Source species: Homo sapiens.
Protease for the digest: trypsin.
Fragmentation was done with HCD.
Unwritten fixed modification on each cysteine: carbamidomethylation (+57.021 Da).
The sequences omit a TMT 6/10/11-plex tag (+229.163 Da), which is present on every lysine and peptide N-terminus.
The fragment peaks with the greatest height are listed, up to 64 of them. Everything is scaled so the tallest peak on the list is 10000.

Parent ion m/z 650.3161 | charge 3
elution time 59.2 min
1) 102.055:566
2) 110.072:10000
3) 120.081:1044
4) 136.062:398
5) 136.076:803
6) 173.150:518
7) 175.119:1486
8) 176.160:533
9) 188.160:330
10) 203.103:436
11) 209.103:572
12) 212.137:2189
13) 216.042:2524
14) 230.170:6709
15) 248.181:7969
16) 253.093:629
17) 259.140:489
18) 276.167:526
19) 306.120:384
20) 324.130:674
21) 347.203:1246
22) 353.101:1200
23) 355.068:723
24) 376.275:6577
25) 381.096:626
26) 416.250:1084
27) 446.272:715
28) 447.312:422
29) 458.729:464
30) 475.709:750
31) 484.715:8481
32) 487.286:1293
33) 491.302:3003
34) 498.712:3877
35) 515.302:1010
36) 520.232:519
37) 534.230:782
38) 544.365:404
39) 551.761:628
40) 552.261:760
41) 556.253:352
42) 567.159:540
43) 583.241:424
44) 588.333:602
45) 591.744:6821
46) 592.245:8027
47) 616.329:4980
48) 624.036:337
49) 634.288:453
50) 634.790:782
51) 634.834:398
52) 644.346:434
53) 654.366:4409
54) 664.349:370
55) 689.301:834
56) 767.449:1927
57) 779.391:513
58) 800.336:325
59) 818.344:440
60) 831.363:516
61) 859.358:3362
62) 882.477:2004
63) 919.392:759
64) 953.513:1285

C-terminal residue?
Lysine, K.

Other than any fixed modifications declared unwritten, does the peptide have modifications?
Yes, this peptide has phosphorylation on Y4.

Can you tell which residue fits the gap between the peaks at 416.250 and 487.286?
Measured gap 71.036 versus residue mass 71.037: a match to alanine (A).

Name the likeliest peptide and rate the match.
WAEY[Phospho]HADIYDK
Certainty: 99%

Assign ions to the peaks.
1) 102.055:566 immonium E
2) 110.072:10000 immonium H
3) 120.081:1044 ?
4) 136.062:398 ?
5) 136.076:803 immonium Y
6) 173.150:518 ?
7) 175.119:1486 ?
8) 176.160:533 ?
9) 188.160:330 ?
10) 203.103:436 ?
11) 209.103:572 internal-HA
12) 212.137:2189 ?
13) 216.042:2524 immonium Y(ph)
14) 230.170:6709 whole tag
15) 248.181:7969 ?
16) 253.093:629 ?
17) 259.140:489 ?
18) 276.167:526 ?
19) 306.120:384 ?
20) 324.130:674 internal-HAD
21) 347.203:1246 ?
22) 353.101:1200 internal-Y[Phospho]H-CO
23) 355.068:723 ?
24) 376.275:6577 y1
25) 381.096:626 internal-Y[Phospho]H
26) 416.250:1084 b1
27) 446.272:715 ?
28) 447.312:422 ?
29) 458.729:464 ?
30) 475.709:750 ?
31) 484.715:8481 ?
32) 487.286:1293 b2
33) 491.302:3003 y2
34) 498.712:3877 b5^2
35) 515.302:1010 ?
36) 520.232:519 ?
37) 534.230:782 b6^2
38) 544.365:404 ?
39) 551.761:628 ?
40) 552.261:760 ?
41) 556.253:352 ?
42) 567.159:540 internal-Y[Phospho]HAD
43) 583.241:424 ?
44) 588.333:602 a3
45) 591.744:6821 b7^2
46) 592.245:8027 b7^2+i
47) 616.329:4980 b3
48) 624.036:337 ?
49) 634.288:453 ?
50) 634.790:782 ?
51) 634.834:398 ?
52) 644.346:434 ?
53) 654.366:4409 y3
54) 664.349:370 ?
55) 689.301:834 ?
56) 767.449:1927 y4
57) 779.391:513 ?
58) 800.336:325 ?
59) 818.344:440 ?
60) 831.363:516 a4
61) 859.358:3362 b4
62) 882.477:2004 y5
63) 919.392:759 ?
64) 953.513:1285 y6